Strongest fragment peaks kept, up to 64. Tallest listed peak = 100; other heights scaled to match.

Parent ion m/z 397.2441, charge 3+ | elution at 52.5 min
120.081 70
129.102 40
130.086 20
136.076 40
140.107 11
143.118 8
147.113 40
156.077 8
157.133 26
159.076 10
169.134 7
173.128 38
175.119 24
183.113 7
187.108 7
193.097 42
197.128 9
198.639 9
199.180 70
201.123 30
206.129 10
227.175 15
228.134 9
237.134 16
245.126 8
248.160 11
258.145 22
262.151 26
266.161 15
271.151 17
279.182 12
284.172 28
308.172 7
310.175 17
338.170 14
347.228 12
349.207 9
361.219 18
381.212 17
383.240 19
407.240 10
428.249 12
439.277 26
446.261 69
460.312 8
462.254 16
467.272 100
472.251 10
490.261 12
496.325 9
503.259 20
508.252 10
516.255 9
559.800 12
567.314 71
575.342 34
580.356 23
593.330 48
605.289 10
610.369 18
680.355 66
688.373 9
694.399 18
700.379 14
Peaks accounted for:
- y1-H2O, 129.102
- y1-NH3, 130.086
- y1, 147.113
- y2-H2O, 266.161
- b2, 271.151
- y2, 284.172
- y3, 383.240
- a4, 439.277
- b4, 467.272
- y4, 496.325
- b5, 580.356
- y5, 610.369
- b6, 694.399
Sequences that fit:
* [+43.0058]-ARPVINIVHK	60%
Precursor neutral mass: 1188.710 Da

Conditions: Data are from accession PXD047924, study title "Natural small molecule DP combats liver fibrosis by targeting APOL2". Source organism: Homo sapiens. Recorded for this sample: strain: LX-2; material: hepatic stellate cell lysate (in vitro labeling); comparison: 10 µM DP-PT probe versus 10 µM DP-PT probe plus 50 µM DP. Cleavage enzyme: trypsin. Peptides were fragmented with HCD and the spectra were recorded on Q Exactive.